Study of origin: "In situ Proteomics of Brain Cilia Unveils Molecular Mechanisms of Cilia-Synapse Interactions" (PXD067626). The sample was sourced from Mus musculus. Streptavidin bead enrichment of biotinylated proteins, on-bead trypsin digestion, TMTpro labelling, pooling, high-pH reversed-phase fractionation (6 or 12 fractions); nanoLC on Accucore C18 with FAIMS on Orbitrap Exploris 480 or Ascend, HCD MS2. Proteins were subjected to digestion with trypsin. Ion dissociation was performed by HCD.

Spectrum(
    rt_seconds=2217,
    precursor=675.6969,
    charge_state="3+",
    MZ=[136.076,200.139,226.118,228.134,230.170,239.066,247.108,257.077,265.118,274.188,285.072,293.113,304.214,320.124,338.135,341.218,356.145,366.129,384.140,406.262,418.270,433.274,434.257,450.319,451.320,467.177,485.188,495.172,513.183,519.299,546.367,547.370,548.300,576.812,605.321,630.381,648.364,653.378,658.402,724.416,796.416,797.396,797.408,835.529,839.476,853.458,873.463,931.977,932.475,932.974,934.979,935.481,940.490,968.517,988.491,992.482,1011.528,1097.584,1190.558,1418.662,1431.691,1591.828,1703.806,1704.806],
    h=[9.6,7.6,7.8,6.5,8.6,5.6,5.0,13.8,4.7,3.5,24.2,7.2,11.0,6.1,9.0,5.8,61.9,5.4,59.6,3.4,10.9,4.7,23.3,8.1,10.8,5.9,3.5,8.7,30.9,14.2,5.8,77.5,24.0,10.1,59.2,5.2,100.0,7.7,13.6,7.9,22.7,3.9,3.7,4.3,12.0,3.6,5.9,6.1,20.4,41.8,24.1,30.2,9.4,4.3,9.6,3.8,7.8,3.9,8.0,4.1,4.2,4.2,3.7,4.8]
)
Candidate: [TMTpro]-EPVQDDSDLDRK[TMTpro] (99%)
Mods: a TMTpro tag on the N-terminus and a TMTpro tag on K12
Chemical formula: C73[13C]14H143N19[15N]4O31
Calculated monoisotopic mass: 2024.0671 Da
Error: +0.9 ppm
Explained intensity: 16%
Bonds covered: 7 of 11
Protein match: Cytoplasmic dynein 1 intermediate chain 1 (Dync1i1, O88485)
Protein positions: 44-55
Taxon: Mus musculus
Order taken from the database: P2-V3, Q4-D5, S7-D8, L9-D10
Peaks accounted for: 304.214 y2 2+, 406.262 a1, 418.270 y4 2+, 434.257 b1, 451.320 y1, 519.299 y6 2+, 576.812 y7 2+, 630.381 b3, 796.416 y11 2+, 835.529 y4, 873.463 b5, 988.491 b6, 1190.558 b8, 1418.662 b10, 1591.828 y11